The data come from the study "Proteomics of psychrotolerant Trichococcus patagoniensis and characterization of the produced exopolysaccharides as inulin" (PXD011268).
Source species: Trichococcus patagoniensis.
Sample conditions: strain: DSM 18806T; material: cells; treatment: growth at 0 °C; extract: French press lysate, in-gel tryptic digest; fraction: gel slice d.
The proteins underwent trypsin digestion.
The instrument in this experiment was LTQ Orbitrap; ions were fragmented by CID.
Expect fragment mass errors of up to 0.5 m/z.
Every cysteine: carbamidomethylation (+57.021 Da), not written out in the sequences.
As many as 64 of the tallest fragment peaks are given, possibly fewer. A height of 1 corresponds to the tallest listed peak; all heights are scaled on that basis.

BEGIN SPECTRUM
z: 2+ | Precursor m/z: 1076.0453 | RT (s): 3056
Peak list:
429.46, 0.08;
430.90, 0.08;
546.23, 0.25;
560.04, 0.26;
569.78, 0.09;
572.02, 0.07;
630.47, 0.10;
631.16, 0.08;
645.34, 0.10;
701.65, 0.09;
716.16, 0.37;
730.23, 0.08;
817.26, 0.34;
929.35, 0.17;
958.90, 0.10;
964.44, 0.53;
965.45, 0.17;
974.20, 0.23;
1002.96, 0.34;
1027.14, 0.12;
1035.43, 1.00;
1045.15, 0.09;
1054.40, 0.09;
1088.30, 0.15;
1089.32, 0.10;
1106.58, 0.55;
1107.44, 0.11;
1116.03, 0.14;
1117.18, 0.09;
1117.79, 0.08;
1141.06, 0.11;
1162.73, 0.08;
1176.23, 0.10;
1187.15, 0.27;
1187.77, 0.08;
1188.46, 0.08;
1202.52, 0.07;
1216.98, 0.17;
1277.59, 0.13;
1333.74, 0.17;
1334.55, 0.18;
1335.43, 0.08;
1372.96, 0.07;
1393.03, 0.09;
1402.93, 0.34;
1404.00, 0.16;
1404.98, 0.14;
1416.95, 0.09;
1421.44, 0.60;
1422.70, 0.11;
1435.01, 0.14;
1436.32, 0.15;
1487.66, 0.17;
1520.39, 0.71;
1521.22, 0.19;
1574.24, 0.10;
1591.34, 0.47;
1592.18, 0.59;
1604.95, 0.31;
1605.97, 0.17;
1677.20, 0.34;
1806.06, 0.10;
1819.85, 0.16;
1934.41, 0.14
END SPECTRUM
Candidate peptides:
  M[+15.9949]LADLAVT[+27.9949]DAAAFTAVAEQAK | 85%
Modifications: oxidation on M1 and formylation on T8; Calculated mass: 2150.0565 Da; Precursor error: +9.1 ppm; Residues whose order the peaks leave open: L2-A3, D4-L5, T8-D9, A17-K21
Peaks accounted for:
- y(5), 546.23
- b(5), 560.04
- b(6), 631.16
- y(6), 645.34
- y(7), 716.16
- b(7), 730.23
- y(8), 817.26
- y(9), 964.44
- y(9) 13C, 965.45
- b(9), 974.20
- y(20)^2+, 1002.96
- y(10), 1035.43
- b(10), 1045.15
- y(11), 1106.58
- y(11) 13C, 1107.44
- b(13), 1334.55
- b(13) 13C, 1335.43
- y(14), 1421.44
- y(15), 1520.39
- y(15) 13C, 1521.22
- y(16), 1591.34
- y(18), 1819.85